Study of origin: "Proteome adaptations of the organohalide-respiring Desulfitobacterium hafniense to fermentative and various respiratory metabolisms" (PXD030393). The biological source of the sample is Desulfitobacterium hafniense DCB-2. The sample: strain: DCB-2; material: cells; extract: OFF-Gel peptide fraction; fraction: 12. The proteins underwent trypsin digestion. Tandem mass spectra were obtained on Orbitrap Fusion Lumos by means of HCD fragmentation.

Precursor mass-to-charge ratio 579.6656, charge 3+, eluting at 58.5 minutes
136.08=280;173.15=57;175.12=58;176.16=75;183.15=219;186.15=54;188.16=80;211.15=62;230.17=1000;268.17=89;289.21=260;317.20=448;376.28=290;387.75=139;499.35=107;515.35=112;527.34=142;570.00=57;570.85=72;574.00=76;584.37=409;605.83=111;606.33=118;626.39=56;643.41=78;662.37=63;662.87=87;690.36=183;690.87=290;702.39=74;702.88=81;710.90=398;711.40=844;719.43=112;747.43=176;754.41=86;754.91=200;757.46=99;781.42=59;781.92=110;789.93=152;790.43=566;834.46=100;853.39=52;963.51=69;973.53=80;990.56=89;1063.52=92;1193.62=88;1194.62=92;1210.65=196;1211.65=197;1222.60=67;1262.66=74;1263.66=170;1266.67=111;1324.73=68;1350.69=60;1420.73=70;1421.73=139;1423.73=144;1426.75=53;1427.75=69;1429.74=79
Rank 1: [TMT6plex]-SPIGYSENQRK[TMT6plex] (prob. 99%)
PTMs: a TMT 6/10/11-plex tag on the N-terminus and a TMT 6/10/11-plex tag on K11
Molecular formula: C70[13C]8H127N19[15N]2O23
Mass error: +7.3 ppm
Bonds covered: 8 of 10
Protein: Large ribosomal subunit protein uL30 (rpmD, B8G1Y4)
Taxon: Desulfitobacterium hafniense
Measured neutral mass: 1735.975 Da
Order not shown by the fragments: N8-R10
Interpreted peaks: 376.28 -> y1; 387.75 -> y4++; 990.56 -> y6; 1210.65 -> y8; 605.83 -> y8++; 662.37 -> y9++; 710.90 -> y10++; 317.20 -> b1; 527.34 -> b3; 584.37 -> b4; 747.43 -> b5; 834.46 -> b6; 963.51 -> b7; 515.35 -> y2-NH3; 643.41 -> y3-NH3; 757.46 -> y4-NH3; 973.53 -> y6-NH3; 1193.62 -> y8-NH3; 702.39 -> y10-NH3++; 289.21 -> a1; 499.35 -> a3; 719.43 -> a5; 268.17 -> int(PIG); 136.08 -> Imm-Y; 230.17 -> tag ion; 606.33 -> y8++ isotope; 662.87 -> y9++ isotope; 702.88 -> y10-NH3++ isotope; 1194.62 -> y8-NH3 isotope; 1211.65 -> y8 isotope